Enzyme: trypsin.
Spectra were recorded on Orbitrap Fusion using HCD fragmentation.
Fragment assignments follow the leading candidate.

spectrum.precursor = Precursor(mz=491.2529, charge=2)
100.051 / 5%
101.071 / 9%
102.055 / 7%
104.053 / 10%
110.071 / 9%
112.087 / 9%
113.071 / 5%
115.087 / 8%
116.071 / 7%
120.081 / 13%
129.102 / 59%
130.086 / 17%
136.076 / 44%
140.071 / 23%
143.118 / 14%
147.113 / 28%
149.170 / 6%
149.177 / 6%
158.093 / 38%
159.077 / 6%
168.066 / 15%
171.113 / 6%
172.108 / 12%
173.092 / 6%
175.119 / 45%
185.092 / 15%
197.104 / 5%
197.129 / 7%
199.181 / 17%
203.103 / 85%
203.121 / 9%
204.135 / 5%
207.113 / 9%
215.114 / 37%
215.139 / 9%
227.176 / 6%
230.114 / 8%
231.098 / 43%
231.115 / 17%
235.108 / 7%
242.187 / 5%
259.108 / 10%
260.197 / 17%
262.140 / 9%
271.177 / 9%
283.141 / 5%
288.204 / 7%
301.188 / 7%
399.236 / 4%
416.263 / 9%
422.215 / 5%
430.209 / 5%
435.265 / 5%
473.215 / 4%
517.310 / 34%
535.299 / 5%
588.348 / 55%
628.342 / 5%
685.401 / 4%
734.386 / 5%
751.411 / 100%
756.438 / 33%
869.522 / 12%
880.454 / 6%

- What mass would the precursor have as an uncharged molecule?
  Neutral mass = 2 × (m/z − 1.00728) = 980.491 Da.

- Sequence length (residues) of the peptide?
  It has 8 residues.

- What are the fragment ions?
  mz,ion
101.071,immonium Q
102.055,immonium E
112.087,immonium R-NH3
136.076,immonium Y
158.093,y1-NH3
173.092,int(AT)
175.119,y1
203.103,a2
207.113,int(YA-CO)
230.114,int(TQ)
231.098,b2
235.108,int(YA)
271.177,y2-NH3
288.204,y2
399.236,y3-NH3
416.263,y3
517.310,y4
588.348,y5
734.386,y6-NH3
751.411,y6
880.454,y7

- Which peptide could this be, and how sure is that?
  TEYATQLR 0.99

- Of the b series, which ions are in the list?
  b2.

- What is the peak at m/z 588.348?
  m/z 588.348 is due to y5, that is, the last 5 residues (ATQLR), charge 1+.